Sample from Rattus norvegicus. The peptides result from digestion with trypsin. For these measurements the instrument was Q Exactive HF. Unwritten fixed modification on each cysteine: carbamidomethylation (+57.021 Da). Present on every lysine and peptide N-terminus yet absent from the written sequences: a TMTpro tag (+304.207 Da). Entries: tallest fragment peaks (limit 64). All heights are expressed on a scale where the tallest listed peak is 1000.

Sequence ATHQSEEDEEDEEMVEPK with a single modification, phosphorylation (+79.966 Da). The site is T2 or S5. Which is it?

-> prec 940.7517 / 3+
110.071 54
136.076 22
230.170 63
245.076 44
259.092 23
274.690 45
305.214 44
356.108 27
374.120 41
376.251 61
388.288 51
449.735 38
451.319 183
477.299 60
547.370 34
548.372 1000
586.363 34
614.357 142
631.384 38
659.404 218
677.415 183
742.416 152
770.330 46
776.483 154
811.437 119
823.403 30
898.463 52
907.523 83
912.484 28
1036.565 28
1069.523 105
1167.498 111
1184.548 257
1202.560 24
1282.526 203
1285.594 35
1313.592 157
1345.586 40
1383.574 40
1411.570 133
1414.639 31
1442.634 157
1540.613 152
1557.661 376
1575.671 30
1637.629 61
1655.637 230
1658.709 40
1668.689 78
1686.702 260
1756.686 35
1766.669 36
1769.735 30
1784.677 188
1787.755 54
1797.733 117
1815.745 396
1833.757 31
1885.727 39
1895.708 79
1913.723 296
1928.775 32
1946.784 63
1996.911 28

Compatible with b2 at 477.299, b3 at 614.357 and b4 at 742.416: S5. Not compatible: T2. The modified site is S5, giving ATHQS[+79.9663]EEDEEDEEMVEPK.

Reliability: 0.99
Peak labels:
451.32,y1
548.37,y2
274.69,y2++
677.42,y3
776.48,y4
907.52,y5
1036.57,y6
376.25,b1
477.30,b2
614.36,b3
742.42,b4
1167.50,b7
1282.53,b8
1411.57,b9
1540.61,b10
1655.64,b11
1784.68,b12
1913.72,b13
659.40,y3-H2O
811.44,b5-H3PO4
1069.52,b7-H3PO4
1184.55,b8-H3PO4
1313.59,b9-H3PO4
1442.63,b10-H3PO4
1557.66,b11-H3PO4
1637.63,b11-H2O
1686.70,b12-H3PO4
1766.67,b12-H2O
1815.75,b13-H3PO4
1895.71,b13-H2O
1946.78,b14-H3PO4
586.36,a3
1383.57,a9
1756.69,a12
1885.73,a13
245.08,internal-ED
259.09,internal-EE
356.11,internal-EED-H2O
374.12,internal-EED
110.07,H immonium
305.21,intact tag